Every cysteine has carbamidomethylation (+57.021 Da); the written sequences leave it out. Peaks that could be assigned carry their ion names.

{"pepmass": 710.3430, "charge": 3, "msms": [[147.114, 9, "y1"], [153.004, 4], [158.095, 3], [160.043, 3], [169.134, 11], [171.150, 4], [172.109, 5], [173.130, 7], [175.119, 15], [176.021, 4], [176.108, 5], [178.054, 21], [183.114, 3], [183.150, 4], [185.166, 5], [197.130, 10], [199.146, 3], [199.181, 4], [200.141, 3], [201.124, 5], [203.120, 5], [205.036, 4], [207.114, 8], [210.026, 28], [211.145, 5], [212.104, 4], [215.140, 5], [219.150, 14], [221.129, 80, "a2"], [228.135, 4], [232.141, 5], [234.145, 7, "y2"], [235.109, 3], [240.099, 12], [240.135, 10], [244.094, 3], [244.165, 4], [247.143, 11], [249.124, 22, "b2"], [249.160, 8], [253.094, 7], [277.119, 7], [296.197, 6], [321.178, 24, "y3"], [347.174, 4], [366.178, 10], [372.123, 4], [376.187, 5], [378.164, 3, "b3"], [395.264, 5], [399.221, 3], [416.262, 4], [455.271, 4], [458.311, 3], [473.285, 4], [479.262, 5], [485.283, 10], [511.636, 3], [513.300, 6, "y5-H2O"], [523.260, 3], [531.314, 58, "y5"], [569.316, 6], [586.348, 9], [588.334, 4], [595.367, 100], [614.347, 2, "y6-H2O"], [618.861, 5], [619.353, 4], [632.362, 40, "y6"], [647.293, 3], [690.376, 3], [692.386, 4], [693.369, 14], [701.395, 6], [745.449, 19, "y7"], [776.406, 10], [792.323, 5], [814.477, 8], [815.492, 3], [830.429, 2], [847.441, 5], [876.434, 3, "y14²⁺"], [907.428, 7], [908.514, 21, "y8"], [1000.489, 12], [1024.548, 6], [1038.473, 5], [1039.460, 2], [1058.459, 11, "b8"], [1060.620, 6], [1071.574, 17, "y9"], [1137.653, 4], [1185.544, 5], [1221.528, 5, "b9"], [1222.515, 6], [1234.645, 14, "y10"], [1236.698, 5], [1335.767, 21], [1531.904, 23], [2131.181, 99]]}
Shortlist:
#1 TFEEMEKYYYITPISSK [0.99]
Molecular formula: C99H145N19O31S
Calculated mass: 2128.0075 Da
Precursor mass error: -0.1 ppm
Bond coverage: 11 of 16
Source protein: Alpha-1,3-mannosyltransferase MNN1 (MNN1, P39106)
Location: 654-670
Protein's organism: Saccharomyces cerevisiae

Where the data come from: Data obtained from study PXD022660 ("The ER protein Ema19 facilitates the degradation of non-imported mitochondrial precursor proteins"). Organisms in this study: Chlamydomonas reinhardtii and Saccharomyces cerevisiae. Proteins were cut into peptides with trypsin. MS used: Q Exactive HF. Fragment peaks have been charge-reduced to 1+ wherever their charge could be determined.